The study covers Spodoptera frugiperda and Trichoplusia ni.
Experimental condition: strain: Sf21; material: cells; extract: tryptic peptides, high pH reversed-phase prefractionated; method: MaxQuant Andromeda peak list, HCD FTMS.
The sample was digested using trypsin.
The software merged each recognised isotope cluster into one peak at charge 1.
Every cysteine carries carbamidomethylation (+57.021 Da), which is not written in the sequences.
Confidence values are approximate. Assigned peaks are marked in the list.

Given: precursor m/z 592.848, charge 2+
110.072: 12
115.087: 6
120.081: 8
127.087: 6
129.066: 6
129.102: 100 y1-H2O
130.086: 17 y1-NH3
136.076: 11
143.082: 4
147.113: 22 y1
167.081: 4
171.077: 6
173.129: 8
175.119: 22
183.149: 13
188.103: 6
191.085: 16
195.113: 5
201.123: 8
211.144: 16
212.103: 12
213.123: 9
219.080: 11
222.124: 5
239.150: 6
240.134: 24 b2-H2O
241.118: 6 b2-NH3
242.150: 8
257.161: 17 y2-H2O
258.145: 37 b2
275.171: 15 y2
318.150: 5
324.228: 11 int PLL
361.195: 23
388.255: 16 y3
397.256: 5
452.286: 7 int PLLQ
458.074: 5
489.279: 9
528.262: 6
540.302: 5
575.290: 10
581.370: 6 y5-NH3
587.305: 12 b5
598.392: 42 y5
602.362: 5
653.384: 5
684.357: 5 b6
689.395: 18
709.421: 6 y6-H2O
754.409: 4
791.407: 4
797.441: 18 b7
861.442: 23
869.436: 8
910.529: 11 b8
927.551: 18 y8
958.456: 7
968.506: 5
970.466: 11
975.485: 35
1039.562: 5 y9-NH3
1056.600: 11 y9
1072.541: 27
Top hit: KESLEPLLQK, confident, 99%
Mods: none; Intensity explained: 49%; Order not fixed by the main ion series: S3-E5